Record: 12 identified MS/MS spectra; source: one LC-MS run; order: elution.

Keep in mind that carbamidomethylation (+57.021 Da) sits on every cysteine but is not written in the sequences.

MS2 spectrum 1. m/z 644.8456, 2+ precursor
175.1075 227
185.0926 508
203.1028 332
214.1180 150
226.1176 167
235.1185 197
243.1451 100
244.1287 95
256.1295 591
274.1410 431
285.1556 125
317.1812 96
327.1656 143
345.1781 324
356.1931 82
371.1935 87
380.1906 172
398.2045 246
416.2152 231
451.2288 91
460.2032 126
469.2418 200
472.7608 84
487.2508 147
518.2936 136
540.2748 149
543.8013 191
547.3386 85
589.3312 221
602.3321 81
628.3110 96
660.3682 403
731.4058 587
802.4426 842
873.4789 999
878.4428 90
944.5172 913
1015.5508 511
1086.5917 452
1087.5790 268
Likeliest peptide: TTAAAAAAAANKEK (99%)
Mass error: -1.3 ppm | Share of listed intensity explained: 87% | Bonds covered: 9 of 13 | Protein: Histone H2A (LOC104217304, A0A1U7VCM2)
Fragment annotation: {"175.1075": "a2", "185.0926": "b2-H2O", "203.1028": "b2", "214.1180": "int AAA", "226.1176": "int TAA-H2O", "243.1451": "int NK", "244.1287": "int TAA", "256.1295": "b3-H2O", "274.1410": "b3", "285.1556": "int AAAA", "317.1812": "a4", "327.1656": "b4-H2O", "345.1781": "b4", "398.2045": "b5-H2O", "416.2152": "b5", "469.2418": "b6-H2O", "472.7608": "y10^2", "487.2508": "b6", "518.2936": "y4", "540.2748": "b7-H2O", "543.8013": "y12^2", "589.3312": "y5", "660.3682": "y6", "731.4058": "y7", "802.4426": "y8", "873.4789": "y9", "944.5172": "y10", "1015.5508": "y11", "1086.5917": "y12"}

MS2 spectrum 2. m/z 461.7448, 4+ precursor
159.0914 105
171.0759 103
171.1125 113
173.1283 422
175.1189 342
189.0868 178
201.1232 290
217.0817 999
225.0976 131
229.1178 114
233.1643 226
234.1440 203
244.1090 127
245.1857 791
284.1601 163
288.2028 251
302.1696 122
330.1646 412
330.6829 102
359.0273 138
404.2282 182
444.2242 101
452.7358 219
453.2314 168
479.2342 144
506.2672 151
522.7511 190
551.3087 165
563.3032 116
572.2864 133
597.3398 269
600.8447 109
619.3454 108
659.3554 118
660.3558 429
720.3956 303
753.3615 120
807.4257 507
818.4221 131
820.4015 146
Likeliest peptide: AGKFPSLVSHQESLESK (90%)
Mass error: +1.4 ppm | Share of listed intensity explained: 12% | Bonds covered: 7 of 16
Fragment annotation: {"234.1440": "y2", "404.2282": "b4", "479.2342": "y8^2", "522.7511": "y9^2", "563.3032": "y5", "572.2864": "y10^2", "820.4015": "y7"}

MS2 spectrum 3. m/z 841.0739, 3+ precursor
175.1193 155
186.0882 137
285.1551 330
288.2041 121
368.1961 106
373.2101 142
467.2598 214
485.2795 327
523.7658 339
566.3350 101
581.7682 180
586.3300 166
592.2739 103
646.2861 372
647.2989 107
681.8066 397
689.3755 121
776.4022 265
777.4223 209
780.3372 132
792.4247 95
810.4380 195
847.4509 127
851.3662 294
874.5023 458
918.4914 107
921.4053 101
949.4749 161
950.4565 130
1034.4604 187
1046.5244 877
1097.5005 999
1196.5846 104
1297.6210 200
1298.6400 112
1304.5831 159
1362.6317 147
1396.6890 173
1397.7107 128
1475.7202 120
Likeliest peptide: SVEMHHEALQEALPGDNVGFNVK (90%)
Mass error: -2.7 ppm | Share of listed intensity explained: 35% | Bonds covered: 8 of 22
Fragment annotation: {"523.7658": "y10^2", "581.7682": "b10^2", "646.2861": "b11^2", "681.8066": "b12^2", "777.4223": "y7", "921.4053": "b8", "949.4749": "y9", "1034.4604": "b9", "1046.5244": "y10", "1362.6317": "b12", "1475.7202": "b13"}

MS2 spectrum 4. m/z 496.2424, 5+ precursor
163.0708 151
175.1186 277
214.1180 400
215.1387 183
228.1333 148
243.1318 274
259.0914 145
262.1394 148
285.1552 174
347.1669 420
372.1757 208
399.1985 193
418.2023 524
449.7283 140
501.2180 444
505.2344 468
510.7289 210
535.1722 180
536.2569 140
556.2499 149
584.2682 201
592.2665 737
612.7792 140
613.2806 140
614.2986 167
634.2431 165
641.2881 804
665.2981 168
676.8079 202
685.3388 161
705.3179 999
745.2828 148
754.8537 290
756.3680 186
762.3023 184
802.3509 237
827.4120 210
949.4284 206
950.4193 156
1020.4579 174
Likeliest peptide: IEEEIAAAAAVGAGGFAFHEHHDK (99%)
Mass error: -0.6 ppm | Share of listed intensity explained: 65% | Bonds covered: 20 of 23
Fragment annotation: {"214.1180": "int AAA", "215.1387": "a2", "228.1333": "int AVG", "243.1318": "b2", "259.0914": "int EE", "262.1394": "y2", "285.1552": "int AAAA", "372.1757": "b3", "399.1985": "y3", "501.2180": "b4", "510.7289": "y8^2", "536.2569": "y4", "584.2682": "y9^2", "612.7792": "y10^2", "613.2806": "y10^2 iso1", "614.2986": "b5", "641.2881": "y11^2", "665.2981": "y5", "676.8079": "y12^2", "685.3388": "b6", "705.3179": "y13^2", "754.8537": "y14^2", "756.3680": "b7", "802.3509": "y6", "827.4120": "b8", "949.4284": "y7", "1020.4579": "y8"}

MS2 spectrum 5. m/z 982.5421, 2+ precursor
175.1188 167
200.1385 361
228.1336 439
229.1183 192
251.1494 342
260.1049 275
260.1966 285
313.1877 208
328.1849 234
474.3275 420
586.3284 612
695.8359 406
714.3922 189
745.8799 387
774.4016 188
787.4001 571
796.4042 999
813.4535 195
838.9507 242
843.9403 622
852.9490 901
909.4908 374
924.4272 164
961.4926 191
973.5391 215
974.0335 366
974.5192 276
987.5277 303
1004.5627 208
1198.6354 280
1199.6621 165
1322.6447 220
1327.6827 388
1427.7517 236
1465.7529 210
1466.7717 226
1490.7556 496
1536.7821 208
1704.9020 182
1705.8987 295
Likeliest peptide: HLQLAIRGDEELDTLIK (90%)
Mass error: -2.1 ppm | Share of listed intensity explained: 56% | Bonds covered: 6 of 16
Fragment annotation: {"229.1183": "int LD", "251.1494": "b2", "260.1966": "y2", "313.1877": "int QLA", "474.3275": "y4", "745.8799": "b13^2", "787.4001": "b14-H2O^2", "796.4042": "b14^2", "843.9403": "b15-H2O^2", "852.9490": "b15^2", "909.4908": "b16^2", "973.5391": "p-H2O^2", "974.0335": "p-NH3^2", "987.5277": "b9-NH3", "1004.5627": "b9", "1490.7556": "b13", "1704.9020": "b15", "1705.8987": "b15 iso1"}

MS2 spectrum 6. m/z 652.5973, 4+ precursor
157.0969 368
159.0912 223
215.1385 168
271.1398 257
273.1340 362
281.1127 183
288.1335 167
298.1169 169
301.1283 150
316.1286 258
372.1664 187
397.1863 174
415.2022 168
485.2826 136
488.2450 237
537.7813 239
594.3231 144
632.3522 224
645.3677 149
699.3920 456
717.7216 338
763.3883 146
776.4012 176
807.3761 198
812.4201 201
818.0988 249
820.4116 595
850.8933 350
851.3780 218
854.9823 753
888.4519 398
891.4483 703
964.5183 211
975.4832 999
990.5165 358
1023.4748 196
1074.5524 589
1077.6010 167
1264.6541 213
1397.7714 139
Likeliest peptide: GVNWASFHPTLPLIVSGADDRQVK (90%)
Mass error: -0.2 ppm | Share of listed intensity explained: 53% | Bonds covered: 10 of 23
Fragment annotation: {"157.0969": "b2", "159.0912": "immonium W", "215.1385": "int TL", "271.1398": "b3", "273.1340": "int NW-CO", "301.1283": "int NW", "372.1664": "int NWA", "488.2450": "y9^2", "537.7813": "y10^2", "594.3231": "y11^2", "645.3677": "y5", "699.3920": "y13^2", "717.7216": "y20^3", "854.9823": "y16^2", "888.4519": "y8", "975.4832": "y9", "1074.5524": "y10", "1397.7714": "y13"}

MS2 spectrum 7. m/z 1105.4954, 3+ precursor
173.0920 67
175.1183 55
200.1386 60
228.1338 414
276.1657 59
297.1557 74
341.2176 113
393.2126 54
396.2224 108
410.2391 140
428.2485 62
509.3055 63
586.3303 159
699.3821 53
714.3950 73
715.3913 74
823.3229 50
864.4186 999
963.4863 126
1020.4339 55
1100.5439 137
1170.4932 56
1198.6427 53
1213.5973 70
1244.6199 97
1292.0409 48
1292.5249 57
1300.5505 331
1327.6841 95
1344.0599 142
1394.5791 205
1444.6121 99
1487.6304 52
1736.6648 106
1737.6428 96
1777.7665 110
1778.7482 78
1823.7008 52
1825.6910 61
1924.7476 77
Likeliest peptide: LNLSVTSPYNADFDGDEMNMHVPQSFETR (99%)
Mass error: -0.4 ppm | Share of listed intensity explained: 67% | Bonds covered: 14 of 28
Fragment annotation: {"175.1183": "y1", "200.1386": "a2", "228.1338": "b2", "276.1657": "y2", "341.2176": "b3", "410.2391": "b4-H2O", "428.2485": "b4", "509.3055": "b5-H2O", "715.3913": "b7", "864.4186": "y7", "963.4863": "y8", "1020.4339": "y17^2", "1100.5439": "y9", "1170.4932": "y20^2", "1300.5505": "y22^2", "1344.0599": "y23^2", "1394.5791": "y24^2", "1487.6304": "y26^2", "1777.7665": "y15"}

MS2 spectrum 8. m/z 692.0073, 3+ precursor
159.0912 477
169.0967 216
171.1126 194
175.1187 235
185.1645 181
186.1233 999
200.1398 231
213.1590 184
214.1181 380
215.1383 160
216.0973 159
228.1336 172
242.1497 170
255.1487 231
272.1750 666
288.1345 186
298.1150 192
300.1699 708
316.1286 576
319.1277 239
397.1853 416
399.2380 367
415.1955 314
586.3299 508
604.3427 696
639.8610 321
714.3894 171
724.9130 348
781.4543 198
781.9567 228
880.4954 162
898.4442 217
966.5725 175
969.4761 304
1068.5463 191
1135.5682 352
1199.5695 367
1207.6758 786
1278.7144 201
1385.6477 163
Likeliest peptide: NVLTNFWGM(+15.99)DFTTDKLR (90%)
Mass error: +0.5 ppm | Share of listed intensity explained: 25% | Bonds covered: 4 of 16
Fragment annotation: {"159.0912": "immonium W", "175.1187": "y1", "186.1233": "a2", "200.1398": "y3-NH3^2", "214.1181": "b2", "1135.5682": "y10-CH4SO", "1199.5695": "y10", "1385.6477": "y11"}

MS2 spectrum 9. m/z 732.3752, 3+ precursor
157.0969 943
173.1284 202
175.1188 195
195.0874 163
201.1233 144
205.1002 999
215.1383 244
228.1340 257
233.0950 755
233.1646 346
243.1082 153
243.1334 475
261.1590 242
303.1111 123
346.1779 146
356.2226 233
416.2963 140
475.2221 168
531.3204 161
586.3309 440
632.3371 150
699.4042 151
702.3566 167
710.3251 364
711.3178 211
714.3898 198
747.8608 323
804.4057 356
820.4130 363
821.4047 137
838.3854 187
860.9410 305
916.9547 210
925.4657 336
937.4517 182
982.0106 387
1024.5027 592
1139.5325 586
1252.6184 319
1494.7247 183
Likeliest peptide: TMLELLNQLDGFSSDDRIK (99%)
Mass error: +4.5 ppm | Share of listed intensity explained: 61% | Bonds covered: 11 of 18
Fragment annotation: {"205.1002": "a2", "215.1383": "int LE-CO", "228.1340": "int LN", "233.0950": "b2", "243.1082": "int NQ", "243.1334": "int LE", "346.1779": "b3", "416.2963": "y3", "475.2221": "b4", "531.3204": "y4", "747.8608": "y13^2", "804.4057": "y14^2", "820.4130": "y7", "860.9410": "y15^2", "916.9547": "y16-NH3^2", "925.4657": "y16^2", "982.0106": "y17^2", "1024.5027": "y9", "1139.5325": "y10", "1252.6184": "y11", "1494.7247": "y13"}

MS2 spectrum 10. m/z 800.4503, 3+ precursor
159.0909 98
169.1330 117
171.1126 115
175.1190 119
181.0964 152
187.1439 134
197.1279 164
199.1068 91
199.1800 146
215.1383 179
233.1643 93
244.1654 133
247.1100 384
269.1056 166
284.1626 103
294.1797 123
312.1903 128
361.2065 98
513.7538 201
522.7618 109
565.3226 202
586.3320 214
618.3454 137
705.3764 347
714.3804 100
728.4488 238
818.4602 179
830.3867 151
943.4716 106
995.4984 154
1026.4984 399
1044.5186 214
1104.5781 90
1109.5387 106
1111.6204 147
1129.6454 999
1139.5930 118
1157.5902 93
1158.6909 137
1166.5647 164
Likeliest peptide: LTGAGGGGCVLTLLPTLLSGTVVDK (90%)
Mass error: +6.2 ppm | Share of listed intensity explained: 62% | Bonds covered: 10 of 24
Fragment annotation: {"171.1126": "int PT-CO", "181.0964": "int PT-H2O", "187.1439": "a2", "197.1279": "b2-H2O", "199.1068": "int PT", "215.1383": "b2", "244.1654": "a3", "294.1797": "int LPT-H2O", "312.1903": "int LPT", "361.2065": "y3", "565.3226": "y11^2", "618.3454": "y6", "705.3764": "y7", "818.4602": "y8", "830.3867": "b10", "943.4716": "b11", "1026.4984": "b12-H2O", "1044.5186": "b12", "1111.6204": "y11-H2O", "1129.6454": "y11", "1139.5930": "b13-H2O", "1157.5902": "b13"}

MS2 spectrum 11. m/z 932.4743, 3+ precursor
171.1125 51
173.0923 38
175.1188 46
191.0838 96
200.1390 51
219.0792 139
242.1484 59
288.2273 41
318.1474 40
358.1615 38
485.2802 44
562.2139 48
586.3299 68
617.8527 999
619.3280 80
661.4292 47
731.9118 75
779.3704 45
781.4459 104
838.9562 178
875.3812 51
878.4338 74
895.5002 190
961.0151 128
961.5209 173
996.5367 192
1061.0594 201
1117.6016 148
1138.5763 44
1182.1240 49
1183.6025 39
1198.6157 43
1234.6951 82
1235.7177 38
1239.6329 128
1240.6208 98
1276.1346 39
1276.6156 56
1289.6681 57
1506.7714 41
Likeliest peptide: SMVDELEAMLDVIDPQPGGRPISVAR (99%)
Mass error: +0.6 ppm | Share of listed intensity explained: 76% | Bonds covered: 13 of 25
Fragment annotation: {"171.1125": "int VA", "175.1188": "y1", "191.0838": "a2", "219.0792": "b2", "318.1474": "b3", "358.1615": "int DEL", "562.2139": "b5", "617.8527": "y12^2", "731.9118": "y14^2", "781.4459": "y15^2", "838.9562": "y16^2", "875.3812": "b8", "895.5002": "y17^2", "961.0151": "y18^2", "961.5209": "y18^2 iso1", "996.5367": "y19^2", "1061.0594": "y20^2", "1117.6016": "y21^2", "1182.1240": "y22^2", "1234.6951": "y12", "1239.6329": "y23^2"}

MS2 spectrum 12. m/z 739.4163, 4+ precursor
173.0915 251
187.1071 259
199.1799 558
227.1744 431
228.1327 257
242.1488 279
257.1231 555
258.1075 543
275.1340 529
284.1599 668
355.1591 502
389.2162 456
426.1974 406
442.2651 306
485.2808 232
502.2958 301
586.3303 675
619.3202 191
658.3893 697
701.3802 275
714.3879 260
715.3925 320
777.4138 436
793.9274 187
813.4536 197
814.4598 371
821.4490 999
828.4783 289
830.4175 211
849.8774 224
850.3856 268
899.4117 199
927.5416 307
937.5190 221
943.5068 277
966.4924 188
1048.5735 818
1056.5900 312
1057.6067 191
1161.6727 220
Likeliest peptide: LLEPVYLVEIQAPEQALGGIYGVLNQK (90%)
Mass error: +6.6 ppm | Share of listed intensity explained: 56% | Bonds covered: 12 of 26
Fragment annotation: {"199.1799": "a2", "227.1744": "b2", "228.1327": "int LN", "242.1488": "int IQ", "258.1075": "int EQ", "355.1591": "int PEQ", "389.2162": "y3", "426.1974": "int QAPE", "485.2808": "y4-NH3", "502.2958": "y4", "658.3893": "y6", "701.3802": "int PVYLVE", "715.3925": "b6", "793.9274": "y15^2", "821.4490": "y7", "828.4783": "b7", "927.5416": "b8", "1048.5735": "y10", "1056.5900": "b9", "1161.6727": "y11"}

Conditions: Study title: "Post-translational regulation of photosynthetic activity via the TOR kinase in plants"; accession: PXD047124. The sample comes from Nicotiana benthamiana. Agroinfiltrated leaves; biotin-labelled proteins enriched on streptavidin beads, or GFP-fusions immunoprecipitated with anti-GFP nanobody beads; on-bead or S-trap trypsin digestion; C18 nanoLC, Q Exactive Plus positive mode, top-10 DDA. Experimental condition: material: leaf; treatment: AZD-8055 (TOR inhibitor); dose: 10 µM. Digestion of the proteins employed trypsin. Peptide fragmentation: HCD.